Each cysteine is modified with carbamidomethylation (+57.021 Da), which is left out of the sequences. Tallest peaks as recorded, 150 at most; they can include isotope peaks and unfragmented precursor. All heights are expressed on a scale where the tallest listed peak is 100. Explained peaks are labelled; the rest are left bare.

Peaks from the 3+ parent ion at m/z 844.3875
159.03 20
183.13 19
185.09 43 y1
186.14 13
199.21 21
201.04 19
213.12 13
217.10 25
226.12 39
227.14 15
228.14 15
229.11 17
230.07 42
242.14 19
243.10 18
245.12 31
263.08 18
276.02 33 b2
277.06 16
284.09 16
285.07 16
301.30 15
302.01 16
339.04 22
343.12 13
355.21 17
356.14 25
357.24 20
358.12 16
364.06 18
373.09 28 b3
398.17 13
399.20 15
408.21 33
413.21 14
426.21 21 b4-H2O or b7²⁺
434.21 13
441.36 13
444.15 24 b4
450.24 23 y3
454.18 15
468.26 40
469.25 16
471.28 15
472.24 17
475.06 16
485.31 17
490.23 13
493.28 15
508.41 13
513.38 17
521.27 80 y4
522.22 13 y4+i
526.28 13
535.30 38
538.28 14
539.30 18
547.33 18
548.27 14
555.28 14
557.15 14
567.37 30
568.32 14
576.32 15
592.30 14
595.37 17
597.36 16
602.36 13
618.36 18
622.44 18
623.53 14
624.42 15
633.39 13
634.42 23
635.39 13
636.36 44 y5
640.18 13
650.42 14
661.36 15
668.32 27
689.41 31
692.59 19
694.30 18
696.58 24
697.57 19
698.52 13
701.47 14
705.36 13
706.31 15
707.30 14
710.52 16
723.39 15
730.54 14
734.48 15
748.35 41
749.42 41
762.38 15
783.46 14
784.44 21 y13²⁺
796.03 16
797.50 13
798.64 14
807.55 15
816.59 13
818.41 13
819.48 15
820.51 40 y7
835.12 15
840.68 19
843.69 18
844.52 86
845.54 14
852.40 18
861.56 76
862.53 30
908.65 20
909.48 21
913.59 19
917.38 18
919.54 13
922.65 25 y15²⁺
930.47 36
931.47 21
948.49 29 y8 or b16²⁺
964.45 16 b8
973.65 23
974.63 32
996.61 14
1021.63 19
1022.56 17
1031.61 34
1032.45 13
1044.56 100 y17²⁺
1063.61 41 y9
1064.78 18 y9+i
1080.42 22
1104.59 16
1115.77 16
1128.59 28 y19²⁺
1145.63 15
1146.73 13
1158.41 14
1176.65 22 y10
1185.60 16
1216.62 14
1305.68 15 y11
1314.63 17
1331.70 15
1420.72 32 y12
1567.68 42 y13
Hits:
1. CDPAPFYLFDEIDQALDAQHR(+10) 0.99
Molecular formula: C106[13C]6H161N25[15N]4O36S | Bond coverage: 14 of 20 | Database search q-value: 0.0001 | Protein match: Structural maintenance of chromosomes protein 3 (SMC3, Q9UQE7) | Protein's organism: Homo sapiens | Observed mass: 2530.141 Da

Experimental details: The specimen is from Homo sapiens. Sample details: strain: HEK293 Flp-In T-REx; material: whole cell lysate; medium: SILAC DMEM high glucose with 10% dialyzed FBS; time: 72 h after siRNA transfection; silac mix: TRABD siRNA versus non-targeting siRNA. For digestion, trypsin was used. Fragmentation was carried out by HCD, with Orbitrap Ascend as the instrument. Expect fragment mass errors of up to 0.5 m/z.